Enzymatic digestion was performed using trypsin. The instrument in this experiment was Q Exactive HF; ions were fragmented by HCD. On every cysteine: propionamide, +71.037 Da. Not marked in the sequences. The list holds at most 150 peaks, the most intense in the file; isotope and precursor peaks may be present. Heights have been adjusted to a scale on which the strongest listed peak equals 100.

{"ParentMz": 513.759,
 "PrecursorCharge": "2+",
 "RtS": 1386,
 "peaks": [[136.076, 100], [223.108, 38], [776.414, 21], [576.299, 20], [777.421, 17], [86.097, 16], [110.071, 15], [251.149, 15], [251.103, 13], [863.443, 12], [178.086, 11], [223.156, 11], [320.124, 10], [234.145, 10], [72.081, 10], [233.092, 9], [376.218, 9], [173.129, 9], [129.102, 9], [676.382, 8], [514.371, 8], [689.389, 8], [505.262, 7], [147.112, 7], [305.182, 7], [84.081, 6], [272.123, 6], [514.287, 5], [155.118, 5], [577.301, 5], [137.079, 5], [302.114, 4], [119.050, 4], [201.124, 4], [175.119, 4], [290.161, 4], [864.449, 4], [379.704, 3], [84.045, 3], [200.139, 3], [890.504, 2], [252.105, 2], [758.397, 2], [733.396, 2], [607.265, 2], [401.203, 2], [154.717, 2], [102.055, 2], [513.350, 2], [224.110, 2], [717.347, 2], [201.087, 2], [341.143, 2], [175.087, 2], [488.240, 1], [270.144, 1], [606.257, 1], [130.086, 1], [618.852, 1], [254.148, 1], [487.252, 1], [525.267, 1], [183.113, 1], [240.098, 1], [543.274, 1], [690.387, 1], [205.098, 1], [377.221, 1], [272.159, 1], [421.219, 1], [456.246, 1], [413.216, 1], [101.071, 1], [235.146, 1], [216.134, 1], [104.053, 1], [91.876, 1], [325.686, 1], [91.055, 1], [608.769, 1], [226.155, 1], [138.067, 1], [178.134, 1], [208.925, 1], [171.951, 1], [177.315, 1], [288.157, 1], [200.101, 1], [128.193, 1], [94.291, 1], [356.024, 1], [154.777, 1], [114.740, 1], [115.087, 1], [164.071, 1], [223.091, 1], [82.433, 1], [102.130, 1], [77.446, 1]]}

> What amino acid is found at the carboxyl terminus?
Lysine, i.e. K.

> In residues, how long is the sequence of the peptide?
A total of 10 residues.

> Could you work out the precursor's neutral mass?
That works out to 1025.503 Da: (m/z − 1.00728) × 2.

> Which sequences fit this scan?
YSSLAEAASK (prob. 99%)

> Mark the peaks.
84.045  E-H2O immonium
84.081  K-NH3 immonium
86.097  L/I immonium
102.055  E immonium
129.102  y1-H2O
130.086  y1-NH3
136.076  Y immonium
137.079  Y immonium 13C
147.112  y1
173.129  int SL-CO
183.113  int SL-H2O
201.087  int AE
201.124  int SL
216.134  y2-H2O
223.108  a2
224.110  a2 13C
233.092  b2-H2O
234.145  y2
235.146  y2 13C
251.103  b2
252.105  b2 13C
254.148  int SLA-H2O
272.123  int AEA
272.159  int SLA
288.157  y3-NH3
305.182  y3
320.124  b3-H2O
376.218  y4
377.221  y4 13C
379.704  y8-H2O^2
401.203  int SLAE
487.252  y5-H2O
488.240  y5-NH3
505.262  y5
576.299  y6
577.301  y6 13C
689.389  y7
690.387  y7 13C
758.397  y8-H2O
776.414  y8
777.421  y8 13C
863.443  y9
864.449  y9 13C

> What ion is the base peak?
m/z 136.076 is assigned as Y immonium, that is, the immonium ion of tyrosine.